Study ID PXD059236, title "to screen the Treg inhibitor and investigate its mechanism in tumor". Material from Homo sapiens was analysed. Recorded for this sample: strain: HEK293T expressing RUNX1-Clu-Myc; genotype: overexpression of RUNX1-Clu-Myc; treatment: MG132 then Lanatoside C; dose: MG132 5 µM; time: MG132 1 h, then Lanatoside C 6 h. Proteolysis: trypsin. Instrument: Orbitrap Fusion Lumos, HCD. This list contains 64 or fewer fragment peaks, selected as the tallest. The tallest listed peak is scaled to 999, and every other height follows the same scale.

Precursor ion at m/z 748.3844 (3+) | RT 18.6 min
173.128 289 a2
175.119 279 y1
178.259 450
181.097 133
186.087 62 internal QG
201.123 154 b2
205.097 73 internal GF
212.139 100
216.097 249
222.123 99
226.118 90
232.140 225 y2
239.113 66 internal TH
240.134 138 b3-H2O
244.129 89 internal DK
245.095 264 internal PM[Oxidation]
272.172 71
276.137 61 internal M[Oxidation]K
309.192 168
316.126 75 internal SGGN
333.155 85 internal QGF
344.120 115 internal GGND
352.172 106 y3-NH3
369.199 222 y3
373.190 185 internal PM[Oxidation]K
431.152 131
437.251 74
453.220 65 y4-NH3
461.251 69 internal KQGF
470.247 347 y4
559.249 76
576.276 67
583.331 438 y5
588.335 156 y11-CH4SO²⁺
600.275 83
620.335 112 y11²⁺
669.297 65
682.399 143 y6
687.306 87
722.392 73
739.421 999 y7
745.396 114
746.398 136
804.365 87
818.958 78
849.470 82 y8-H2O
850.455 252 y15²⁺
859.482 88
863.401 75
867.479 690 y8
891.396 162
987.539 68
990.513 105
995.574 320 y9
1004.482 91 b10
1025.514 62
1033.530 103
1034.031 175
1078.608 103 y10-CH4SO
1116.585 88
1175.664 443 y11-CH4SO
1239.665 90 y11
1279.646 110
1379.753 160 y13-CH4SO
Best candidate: ISGGNDKQGFPM[Oxidation]KQGVLTHGR [high]
PTMs: oxidation on M12
Precursor error: +1.6 ppm
Matched intensity: 67%
Bonds covered: 12 of 20
From protein: Small ribosomal subunit protein eS6 (RPS6, P62753)
Species: Homo sapiens
Residues the ladder does not order: I1-S2, G3-D6, K7-F10, P11-M12